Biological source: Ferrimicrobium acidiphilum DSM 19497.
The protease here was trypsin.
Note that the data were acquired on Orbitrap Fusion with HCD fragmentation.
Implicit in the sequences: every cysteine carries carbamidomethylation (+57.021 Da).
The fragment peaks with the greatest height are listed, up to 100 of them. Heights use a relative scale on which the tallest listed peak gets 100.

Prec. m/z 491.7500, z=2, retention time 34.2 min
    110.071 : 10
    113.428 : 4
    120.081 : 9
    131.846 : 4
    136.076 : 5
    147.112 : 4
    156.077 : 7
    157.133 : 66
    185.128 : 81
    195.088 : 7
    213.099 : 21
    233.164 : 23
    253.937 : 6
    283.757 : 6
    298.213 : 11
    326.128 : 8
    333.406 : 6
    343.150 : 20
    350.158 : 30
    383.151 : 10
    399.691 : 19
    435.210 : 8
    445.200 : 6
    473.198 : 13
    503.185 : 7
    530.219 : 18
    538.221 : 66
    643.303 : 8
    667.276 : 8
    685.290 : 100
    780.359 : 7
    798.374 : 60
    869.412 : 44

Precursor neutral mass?
981.485 Da. Working: subtract the proton mass 1.00728 from the m/z, then multiply by 2.

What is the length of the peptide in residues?
Length: 9 residues.

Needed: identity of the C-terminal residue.
Histidine, written H.

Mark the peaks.
* 156.077 = y1 +H
* 213.099 = y2 +G
* 350.158 = y3 +H
* 538.221 = y5 +GM
* 685.290 = y6 +F
* 343.150 = y6++
* 798.374 = y7 +L
* 399.691 = y7++
* 869.412 = y8 +A
* 435.210 = y8++
* 185.128 = b2 +IA
* 298.213 = b3 +L
* 195.088 = y2-H2O
* 157.133 = a2
* 326.128 = int GMH
* 383.151 = int GMHG
* 473.198 = int FGMH
* 110.071 = imm. H
* 120.081 = imm. F

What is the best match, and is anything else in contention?
IALFGMHGH, 99%

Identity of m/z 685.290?
m/z 685.290 is identified as y6, representing the last 6 residues (FGMHGH), charge 1+.